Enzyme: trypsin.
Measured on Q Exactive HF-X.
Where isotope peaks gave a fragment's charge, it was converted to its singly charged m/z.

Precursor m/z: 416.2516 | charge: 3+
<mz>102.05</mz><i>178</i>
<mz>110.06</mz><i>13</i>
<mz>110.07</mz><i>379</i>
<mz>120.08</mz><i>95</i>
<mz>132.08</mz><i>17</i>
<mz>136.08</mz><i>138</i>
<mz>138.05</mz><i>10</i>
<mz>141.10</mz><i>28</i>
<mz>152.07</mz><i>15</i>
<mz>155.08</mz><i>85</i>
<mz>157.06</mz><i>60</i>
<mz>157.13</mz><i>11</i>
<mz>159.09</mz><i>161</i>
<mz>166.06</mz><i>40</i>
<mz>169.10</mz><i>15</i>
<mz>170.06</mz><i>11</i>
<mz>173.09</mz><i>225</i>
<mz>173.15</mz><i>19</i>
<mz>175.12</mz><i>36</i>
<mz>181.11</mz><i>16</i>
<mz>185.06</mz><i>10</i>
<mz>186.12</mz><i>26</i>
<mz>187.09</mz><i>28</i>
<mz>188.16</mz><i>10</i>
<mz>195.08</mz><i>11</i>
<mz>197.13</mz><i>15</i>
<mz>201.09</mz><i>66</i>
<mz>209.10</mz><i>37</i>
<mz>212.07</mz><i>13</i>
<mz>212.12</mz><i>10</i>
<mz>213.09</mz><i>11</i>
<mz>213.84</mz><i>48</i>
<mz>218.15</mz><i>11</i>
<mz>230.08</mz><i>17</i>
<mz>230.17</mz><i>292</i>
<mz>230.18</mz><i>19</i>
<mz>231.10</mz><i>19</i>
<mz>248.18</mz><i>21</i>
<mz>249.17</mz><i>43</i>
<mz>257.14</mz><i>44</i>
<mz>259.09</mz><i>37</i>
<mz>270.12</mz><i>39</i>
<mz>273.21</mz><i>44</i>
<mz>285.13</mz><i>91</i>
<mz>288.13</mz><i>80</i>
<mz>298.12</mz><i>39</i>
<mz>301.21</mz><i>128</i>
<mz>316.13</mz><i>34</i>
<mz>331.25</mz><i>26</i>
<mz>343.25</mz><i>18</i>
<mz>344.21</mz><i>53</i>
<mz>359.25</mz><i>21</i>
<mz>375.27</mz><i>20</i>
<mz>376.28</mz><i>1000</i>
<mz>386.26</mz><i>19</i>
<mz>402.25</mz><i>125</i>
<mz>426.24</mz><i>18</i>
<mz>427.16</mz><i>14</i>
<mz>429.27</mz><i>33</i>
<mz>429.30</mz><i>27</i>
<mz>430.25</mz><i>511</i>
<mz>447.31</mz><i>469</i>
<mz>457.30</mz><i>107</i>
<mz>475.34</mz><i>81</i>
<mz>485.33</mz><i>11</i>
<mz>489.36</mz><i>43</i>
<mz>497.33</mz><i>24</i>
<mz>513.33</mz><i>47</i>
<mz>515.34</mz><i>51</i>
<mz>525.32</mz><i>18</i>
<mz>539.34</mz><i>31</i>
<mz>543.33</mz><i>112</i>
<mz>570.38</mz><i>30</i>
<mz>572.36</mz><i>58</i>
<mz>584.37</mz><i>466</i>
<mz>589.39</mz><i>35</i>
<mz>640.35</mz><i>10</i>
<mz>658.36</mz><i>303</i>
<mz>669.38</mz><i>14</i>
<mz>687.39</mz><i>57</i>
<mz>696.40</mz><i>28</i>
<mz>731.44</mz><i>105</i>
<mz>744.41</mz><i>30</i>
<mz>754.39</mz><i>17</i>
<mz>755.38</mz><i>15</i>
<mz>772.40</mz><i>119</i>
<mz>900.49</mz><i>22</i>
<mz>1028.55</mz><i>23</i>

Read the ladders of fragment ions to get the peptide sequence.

The precursor, m/z 416.2516 with charge state 3+, has neutral mass 1245.733 Da.

y ions: C-terminus first, starting mass water plus a proton (19.018):
y1 376.28: +357.26 = K(+229.16)
y2 475.34: +99.06 = V
y3 589.39: +114.05 = N
From the last y ion to the intact peptide (MH+): 657.35 = a gap that this step does not resolve

b series, N-terminal end first, starting from the mass of a proton (1.007):
b1 301.21: +300.20 = A with the terminal +229.16
b2 430.25: +129.04 = E
b3 543.33: +113.08 = L/I
b4 658.36: +115.03 = D
b5 772.40: +114.04 = N
From the last b ion to the whole peptide (MH+, less water): 456.33 = a gap that may be K(+229.16) + V (this step gives no order)

The spectrum is assigned to [+229.1629]-AEIDNVK[+229.1629], calculated mass 1245.733 Da. The ladders do not distinguish L from I.

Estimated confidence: 0.99
Identified fragments: 376.28 = y1 | 430.25 = b2 | 658.36 = b4 | 230.17 = tag ion | 102.05 = immonium E | 301.21 = b1 | 402.25 = a2 | 772.40 = b5 | 543.33 = b3 | 475.34 = y2 | 572.36 = y3-NH3 | 687.39 = y4-NH3 | 515.34 = a3 | 273.21 = a1 | 589.39 = y3 | 744.41 = a5 | 359.25 = y1-NH3 | 525.32 = b3-H2O | 754.39 = b5-H2O | 755.38 = b5-NH3 | 640.35 = b4-H2O